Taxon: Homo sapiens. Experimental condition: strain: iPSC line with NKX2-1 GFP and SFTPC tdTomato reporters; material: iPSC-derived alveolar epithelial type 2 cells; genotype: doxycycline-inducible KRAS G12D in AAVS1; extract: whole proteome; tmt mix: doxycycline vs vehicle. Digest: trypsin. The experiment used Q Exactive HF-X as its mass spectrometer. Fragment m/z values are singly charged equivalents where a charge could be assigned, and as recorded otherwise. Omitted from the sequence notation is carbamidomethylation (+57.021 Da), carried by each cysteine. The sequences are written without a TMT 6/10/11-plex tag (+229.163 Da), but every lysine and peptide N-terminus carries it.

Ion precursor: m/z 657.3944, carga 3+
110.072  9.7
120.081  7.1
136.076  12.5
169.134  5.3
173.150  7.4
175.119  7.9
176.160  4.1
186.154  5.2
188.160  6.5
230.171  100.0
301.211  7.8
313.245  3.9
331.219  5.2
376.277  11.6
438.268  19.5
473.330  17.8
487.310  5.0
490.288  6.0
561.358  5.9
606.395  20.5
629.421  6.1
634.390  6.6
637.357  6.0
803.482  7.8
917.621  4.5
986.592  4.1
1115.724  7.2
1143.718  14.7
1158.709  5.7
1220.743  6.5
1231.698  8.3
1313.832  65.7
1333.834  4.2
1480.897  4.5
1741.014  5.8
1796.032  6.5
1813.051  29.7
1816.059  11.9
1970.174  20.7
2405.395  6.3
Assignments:
y1 +K 376.277
y3 +GQ 561.358
y7 1220.743
y8 +I 1333.834
y9 +F 1480.897
b2 +PY 490.288
b3 +F 637.357
y2-NH3 487.310
p 1970.174
immonium F 120.081
immonium Y 136.076
intact tag 230.171
Rank 1: PYFINTSKGQK
Match confidence: strong
PTMs: only the fixed ones
Calculated monoisotopic mass: 1969.1605 Da
Share of listed intensity explained: 38%
Backbone bonds with an ion: 5 of 10
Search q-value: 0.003
Protein match: 60 kDa heat shock protein, mitochondrial (HSPD1, P10809)
Peptide ends: one end was not made by the enzyme
Order taken from the database: P1-Y2, N5-K8, G9-Q10